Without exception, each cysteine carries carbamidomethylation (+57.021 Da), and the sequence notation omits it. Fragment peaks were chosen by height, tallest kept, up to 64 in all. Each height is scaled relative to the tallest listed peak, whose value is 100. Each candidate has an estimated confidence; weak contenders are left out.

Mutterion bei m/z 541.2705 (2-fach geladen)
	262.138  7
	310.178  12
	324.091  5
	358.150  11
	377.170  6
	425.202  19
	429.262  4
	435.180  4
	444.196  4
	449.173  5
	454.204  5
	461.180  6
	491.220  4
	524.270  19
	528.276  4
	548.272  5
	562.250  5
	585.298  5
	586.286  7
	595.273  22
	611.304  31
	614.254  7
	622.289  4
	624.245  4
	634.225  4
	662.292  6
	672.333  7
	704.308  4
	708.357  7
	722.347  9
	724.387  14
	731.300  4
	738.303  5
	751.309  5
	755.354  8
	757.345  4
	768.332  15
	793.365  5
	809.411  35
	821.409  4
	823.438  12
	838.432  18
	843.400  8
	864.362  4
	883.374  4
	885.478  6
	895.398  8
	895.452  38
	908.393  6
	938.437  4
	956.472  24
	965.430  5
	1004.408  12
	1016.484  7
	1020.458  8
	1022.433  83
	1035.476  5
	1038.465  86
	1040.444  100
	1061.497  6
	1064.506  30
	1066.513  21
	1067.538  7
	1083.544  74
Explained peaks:
- 310.178: y2
- 425.202: y3
- 524.270: y4
- 611.304: y5
- 724.387: y6
- 838.432: y7
- 895.452: y8
- 358.150: b3
- 821.409: y7-NH3
- 454.204: b4-NH3
Possible identities:
#1 WGNISVDYK: 99%
Modifications: none
Elemental formula: C50H72N12O15
Intensity explained: 18%
Bond coverage: 7 of 8
Source protein: SusC-like TonB-dependent receptor (Fjoh_1405, A5FK31)
Position in protein: 433-441
Protein's organism: Flavobacterium johnsoniae
Neutral mass: 1080.526 Da
Order not shown by the fragments: Y8-K9

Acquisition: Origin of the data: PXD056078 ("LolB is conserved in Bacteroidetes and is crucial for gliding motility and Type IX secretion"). Source species: Flavobacterium johnsoniae. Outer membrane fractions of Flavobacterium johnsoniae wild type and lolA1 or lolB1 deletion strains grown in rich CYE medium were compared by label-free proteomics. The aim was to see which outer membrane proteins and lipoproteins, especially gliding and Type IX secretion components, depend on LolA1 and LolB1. Digestion was done with trypsin. Instrument for these spectra: timsTOF Pro.